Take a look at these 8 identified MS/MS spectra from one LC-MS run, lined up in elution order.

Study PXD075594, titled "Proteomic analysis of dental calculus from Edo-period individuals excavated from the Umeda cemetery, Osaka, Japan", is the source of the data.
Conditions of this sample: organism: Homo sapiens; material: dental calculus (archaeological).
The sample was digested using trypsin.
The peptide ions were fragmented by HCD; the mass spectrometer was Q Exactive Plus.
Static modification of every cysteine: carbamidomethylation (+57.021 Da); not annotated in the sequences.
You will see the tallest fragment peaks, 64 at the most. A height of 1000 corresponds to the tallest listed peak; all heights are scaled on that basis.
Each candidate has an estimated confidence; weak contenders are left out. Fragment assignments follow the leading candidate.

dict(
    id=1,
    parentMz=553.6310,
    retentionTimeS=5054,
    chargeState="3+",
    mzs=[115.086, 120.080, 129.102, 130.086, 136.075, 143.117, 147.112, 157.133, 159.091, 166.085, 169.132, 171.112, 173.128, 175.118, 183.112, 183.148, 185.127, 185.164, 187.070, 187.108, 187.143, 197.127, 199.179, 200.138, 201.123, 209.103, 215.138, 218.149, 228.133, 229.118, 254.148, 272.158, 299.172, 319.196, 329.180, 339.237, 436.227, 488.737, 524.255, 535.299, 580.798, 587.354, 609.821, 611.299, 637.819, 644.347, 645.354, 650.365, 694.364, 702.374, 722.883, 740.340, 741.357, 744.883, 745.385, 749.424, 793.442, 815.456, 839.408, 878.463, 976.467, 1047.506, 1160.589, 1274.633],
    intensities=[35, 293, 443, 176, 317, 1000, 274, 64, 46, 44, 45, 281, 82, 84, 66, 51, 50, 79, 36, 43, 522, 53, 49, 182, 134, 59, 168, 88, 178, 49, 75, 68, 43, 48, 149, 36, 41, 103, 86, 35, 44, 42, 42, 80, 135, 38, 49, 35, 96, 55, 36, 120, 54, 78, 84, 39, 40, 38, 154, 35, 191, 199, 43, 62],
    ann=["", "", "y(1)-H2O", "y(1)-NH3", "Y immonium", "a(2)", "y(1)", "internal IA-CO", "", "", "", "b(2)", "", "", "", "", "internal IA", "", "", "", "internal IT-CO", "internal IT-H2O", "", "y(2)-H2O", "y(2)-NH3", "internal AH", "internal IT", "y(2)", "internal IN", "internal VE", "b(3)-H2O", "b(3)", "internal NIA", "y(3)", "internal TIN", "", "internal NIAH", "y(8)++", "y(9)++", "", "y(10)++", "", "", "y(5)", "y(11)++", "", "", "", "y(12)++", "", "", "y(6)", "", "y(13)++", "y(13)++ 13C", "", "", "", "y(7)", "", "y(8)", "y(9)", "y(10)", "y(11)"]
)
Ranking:
1. GITINIAHVEYETAK 99%
Elemental formula: C74H119N19O24 | Intensity explained: 80%

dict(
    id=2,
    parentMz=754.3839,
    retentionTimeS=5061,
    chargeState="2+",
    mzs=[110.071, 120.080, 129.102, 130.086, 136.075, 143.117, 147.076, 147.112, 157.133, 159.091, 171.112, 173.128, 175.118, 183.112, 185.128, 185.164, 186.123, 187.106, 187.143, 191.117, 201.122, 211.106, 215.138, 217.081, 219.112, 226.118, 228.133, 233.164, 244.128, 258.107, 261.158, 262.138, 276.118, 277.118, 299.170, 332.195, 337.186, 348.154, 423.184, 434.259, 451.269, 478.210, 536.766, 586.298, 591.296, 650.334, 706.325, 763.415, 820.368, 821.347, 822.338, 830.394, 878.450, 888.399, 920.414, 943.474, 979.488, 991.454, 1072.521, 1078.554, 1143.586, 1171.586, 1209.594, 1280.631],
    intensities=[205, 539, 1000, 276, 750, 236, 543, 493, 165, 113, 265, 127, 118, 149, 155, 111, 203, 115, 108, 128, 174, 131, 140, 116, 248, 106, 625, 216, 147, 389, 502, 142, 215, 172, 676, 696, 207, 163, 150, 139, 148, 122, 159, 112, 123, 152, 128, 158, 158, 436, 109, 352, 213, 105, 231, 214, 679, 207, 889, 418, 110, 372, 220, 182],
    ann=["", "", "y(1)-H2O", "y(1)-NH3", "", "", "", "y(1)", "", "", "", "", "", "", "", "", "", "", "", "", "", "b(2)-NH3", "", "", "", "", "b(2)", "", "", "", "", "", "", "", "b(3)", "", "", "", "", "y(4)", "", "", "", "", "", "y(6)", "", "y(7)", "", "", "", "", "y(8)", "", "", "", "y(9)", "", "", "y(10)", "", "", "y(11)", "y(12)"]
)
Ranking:
1. LNAMVTDITDSTVK 99%
Elemental formula: C63H110N16O24S | Intensity explained: 31%

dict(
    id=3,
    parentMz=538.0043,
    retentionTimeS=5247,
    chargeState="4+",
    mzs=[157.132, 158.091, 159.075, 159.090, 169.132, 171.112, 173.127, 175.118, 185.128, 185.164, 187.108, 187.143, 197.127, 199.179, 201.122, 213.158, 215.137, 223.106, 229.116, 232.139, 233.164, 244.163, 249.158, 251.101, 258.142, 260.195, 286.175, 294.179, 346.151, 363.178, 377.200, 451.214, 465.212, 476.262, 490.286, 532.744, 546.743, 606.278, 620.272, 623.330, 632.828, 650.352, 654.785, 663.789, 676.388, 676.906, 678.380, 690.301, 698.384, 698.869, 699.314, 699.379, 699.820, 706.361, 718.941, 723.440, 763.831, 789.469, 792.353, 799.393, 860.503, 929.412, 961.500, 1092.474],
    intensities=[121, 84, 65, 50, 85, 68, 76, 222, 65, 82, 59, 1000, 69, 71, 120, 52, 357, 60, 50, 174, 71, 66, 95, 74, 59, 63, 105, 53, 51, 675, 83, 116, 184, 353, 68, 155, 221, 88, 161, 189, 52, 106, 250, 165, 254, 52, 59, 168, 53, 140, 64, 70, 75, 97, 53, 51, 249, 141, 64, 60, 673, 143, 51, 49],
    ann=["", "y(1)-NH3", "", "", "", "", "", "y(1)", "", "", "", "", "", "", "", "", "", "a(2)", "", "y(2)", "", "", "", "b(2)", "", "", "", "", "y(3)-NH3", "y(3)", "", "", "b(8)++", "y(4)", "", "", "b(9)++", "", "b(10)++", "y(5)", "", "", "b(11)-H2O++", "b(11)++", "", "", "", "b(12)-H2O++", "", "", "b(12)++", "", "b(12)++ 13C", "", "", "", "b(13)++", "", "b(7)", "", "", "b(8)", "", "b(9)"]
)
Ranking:
1. YSAGRQEHYFSAEFLMGR 99%
Elemental formula: C96H137N27O28S | Intensity explained: 41%

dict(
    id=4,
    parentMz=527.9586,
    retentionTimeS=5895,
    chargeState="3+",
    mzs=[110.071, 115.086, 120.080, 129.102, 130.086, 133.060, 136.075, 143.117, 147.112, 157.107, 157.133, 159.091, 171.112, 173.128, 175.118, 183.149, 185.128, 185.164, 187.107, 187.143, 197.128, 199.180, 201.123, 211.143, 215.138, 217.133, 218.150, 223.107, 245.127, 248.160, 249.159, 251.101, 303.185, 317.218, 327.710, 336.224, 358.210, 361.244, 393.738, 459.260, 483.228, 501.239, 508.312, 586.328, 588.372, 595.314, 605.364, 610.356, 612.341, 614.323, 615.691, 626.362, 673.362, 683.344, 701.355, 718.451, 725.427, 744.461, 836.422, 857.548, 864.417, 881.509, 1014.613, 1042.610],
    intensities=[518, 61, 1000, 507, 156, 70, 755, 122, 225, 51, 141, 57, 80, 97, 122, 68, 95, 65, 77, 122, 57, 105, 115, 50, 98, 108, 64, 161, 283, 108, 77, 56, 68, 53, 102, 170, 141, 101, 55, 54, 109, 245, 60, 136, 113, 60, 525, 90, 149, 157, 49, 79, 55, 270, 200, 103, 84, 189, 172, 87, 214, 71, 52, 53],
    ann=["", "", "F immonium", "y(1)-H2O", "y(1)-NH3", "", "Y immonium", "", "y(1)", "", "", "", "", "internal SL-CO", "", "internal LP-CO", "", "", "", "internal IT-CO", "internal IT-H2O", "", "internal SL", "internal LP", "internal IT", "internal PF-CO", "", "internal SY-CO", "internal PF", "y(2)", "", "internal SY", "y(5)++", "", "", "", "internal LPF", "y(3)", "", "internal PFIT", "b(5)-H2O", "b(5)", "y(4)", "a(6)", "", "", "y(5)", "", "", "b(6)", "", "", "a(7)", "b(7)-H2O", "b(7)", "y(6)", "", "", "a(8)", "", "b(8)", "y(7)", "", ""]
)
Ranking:
1. REGASLSYLPFITK 99%
Elemental formula: C73H116N18O21 | Intensity explained: 68%
Apparently also in the isolation window: GKLGANAILGVSLAVAK, 3+, precursor 527.99. Ions: y(2) 218.150, y(3) 317.218, y(6) 588.372, b(7) 612.341, b(8) 725.427, y(8) 744.461, y(9) 857.548

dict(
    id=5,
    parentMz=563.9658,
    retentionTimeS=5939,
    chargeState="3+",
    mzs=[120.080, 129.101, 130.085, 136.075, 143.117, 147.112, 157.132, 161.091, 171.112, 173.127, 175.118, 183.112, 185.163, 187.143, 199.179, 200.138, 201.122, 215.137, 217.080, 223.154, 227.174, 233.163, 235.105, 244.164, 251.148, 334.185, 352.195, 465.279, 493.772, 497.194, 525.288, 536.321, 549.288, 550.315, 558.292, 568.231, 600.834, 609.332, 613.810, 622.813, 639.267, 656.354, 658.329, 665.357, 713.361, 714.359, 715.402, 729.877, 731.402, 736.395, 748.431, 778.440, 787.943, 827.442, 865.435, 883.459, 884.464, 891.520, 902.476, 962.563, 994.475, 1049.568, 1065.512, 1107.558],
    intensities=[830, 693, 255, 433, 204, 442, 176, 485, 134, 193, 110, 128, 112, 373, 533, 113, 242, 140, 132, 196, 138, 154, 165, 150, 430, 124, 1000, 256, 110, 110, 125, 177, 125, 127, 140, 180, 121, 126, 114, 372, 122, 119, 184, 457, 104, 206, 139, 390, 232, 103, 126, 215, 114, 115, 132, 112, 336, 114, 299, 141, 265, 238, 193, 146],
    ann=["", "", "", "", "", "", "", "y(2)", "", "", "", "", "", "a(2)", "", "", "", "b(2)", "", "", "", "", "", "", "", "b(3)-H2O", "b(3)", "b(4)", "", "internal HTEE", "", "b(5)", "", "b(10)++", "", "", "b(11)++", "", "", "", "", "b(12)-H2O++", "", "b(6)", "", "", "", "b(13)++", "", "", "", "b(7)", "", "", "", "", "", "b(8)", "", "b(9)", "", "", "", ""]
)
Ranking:
1. TIHLAEILAHTEEAAA 99%
Elemental formula: C74H120N20O25 | Intensity explained: 29%

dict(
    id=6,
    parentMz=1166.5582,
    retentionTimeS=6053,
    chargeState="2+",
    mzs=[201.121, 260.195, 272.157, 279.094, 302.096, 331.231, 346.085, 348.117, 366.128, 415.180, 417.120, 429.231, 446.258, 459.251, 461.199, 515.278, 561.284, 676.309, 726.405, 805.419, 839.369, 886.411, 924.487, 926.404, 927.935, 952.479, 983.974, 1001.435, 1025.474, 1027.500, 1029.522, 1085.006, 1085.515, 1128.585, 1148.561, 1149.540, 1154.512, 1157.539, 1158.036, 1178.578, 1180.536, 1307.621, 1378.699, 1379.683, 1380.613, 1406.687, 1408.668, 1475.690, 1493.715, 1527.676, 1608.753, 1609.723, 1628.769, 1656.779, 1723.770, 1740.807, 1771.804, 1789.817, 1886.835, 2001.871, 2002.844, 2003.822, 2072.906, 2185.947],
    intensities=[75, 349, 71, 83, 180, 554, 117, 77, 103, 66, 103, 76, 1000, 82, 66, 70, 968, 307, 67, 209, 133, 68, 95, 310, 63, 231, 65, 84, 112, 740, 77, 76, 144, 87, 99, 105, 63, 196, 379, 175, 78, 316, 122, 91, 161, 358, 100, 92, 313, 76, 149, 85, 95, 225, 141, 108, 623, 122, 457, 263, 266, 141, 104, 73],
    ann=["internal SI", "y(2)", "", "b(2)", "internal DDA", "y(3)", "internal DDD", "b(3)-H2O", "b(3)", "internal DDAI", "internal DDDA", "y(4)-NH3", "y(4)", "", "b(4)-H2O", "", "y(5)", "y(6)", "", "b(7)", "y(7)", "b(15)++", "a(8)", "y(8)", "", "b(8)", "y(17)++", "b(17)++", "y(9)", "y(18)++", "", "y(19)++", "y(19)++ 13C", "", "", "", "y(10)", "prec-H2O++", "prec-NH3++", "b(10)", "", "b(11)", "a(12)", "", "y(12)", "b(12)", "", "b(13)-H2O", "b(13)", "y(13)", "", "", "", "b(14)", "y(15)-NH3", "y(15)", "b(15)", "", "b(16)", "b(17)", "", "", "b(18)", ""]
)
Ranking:
1. YDSILGRFPEEVSYDDDAIK 99%
Elemental formula: C104H154N24O37 | Intensity explained: 85%

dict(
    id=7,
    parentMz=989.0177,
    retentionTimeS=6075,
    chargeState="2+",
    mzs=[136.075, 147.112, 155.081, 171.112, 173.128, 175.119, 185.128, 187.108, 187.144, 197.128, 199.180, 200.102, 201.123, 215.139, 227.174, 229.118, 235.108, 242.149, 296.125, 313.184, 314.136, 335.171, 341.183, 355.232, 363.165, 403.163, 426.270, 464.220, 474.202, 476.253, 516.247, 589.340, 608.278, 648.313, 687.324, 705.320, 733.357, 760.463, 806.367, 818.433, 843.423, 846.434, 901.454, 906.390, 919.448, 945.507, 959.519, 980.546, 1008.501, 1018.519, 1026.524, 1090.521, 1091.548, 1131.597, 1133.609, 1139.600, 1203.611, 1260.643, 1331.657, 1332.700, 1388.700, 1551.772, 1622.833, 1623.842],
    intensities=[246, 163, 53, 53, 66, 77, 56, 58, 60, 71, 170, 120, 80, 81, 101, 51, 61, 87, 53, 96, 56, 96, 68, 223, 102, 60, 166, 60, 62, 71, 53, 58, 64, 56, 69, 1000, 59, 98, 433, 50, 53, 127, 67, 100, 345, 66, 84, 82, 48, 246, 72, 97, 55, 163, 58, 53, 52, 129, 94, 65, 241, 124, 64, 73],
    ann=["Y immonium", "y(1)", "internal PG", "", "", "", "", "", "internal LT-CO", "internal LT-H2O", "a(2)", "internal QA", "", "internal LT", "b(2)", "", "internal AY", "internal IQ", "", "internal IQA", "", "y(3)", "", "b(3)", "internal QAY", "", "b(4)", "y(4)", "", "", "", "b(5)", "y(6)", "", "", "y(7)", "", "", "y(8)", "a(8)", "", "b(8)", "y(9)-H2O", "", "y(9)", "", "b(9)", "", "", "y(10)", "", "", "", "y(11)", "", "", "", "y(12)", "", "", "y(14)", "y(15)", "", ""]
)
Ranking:
1. IIQAYGAELVLTPGSEGMK 99%
Elemental formula: C88H145N21O28S | Intensity explained: 70%

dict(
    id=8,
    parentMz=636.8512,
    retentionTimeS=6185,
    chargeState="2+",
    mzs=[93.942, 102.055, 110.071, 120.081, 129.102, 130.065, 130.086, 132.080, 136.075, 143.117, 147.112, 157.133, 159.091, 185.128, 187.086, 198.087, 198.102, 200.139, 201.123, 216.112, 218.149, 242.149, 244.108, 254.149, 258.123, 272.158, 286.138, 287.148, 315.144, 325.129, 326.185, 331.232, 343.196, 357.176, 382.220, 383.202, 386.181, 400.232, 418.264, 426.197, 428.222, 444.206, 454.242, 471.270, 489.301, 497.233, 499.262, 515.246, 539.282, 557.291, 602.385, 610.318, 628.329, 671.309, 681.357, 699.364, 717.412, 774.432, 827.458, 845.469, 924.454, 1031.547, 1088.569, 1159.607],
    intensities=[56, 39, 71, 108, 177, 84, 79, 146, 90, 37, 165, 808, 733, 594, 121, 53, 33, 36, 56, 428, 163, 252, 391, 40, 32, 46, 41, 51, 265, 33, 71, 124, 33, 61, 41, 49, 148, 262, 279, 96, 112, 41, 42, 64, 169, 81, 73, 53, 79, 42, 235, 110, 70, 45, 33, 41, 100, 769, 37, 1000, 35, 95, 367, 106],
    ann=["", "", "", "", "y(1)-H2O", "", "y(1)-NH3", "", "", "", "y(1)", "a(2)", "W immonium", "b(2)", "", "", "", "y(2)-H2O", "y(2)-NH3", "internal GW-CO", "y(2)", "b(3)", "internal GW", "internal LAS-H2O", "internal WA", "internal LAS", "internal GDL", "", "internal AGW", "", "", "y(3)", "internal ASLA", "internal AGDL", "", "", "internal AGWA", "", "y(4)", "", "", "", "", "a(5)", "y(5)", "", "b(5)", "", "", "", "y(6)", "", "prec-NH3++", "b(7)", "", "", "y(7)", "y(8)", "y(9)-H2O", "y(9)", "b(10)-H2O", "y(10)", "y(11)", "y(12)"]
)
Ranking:
1. LAGWAGDLASLAK 99%
Elemental formula: C58H93N15O17 | Intensity explained: 80%